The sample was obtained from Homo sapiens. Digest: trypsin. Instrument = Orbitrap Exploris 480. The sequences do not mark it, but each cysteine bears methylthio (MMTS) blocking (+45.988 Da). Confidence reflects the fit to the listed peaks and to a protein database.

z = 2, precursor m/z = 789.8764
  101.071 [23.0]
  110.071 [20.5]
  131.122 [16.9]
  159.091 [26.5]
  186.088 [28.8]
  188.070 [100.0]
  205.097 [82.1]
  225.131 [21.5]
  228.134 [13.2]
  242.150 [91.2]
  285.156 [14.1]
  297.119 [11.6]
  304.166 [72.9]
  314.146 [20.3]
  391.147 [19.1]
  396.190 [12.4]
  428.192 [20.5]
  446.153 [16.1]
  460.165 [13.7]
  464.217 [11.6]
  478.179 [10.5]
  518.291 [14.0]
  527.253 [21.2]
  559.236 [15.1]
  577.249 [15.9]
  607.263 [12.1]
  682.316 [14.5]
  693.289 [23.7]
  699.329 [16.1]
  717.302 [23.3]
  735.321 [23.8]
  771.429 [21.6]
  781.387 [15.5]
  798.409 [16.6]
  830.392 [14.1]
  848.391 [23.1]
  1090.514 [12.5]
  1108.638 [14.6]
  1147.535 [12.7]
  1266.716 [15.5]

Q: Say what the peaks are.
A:
205.10 y1+ +W
304.17 y2+ +V
242.15 b2+ +IQ
391.15 b3+ +C
478.18 b4+ +S
577.25 b5+ +V
735.32 b7+ +SA
848.39 b8+ +L
1090.51 b10+ +NQ
1147.54 b11+ +G
460.17 b4-H2O+
559.24 b5-H2O+
717.30 b7-H2O+
830.39 b8-H2O+
186.09 internal QG
228.13 internal LN
285.16 internal GQV
314.15 internal QGQ
428.19 internal NQGQ
101.07 Q immonium
159.09 W immonium

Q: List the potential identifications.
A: IQCSVSALNQGQVW (confidence 99%)

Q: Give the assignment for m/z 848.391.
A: That's b8+ at m/z 848.391, in other words the first 8 residues (IQCSVSAL), charge 1+.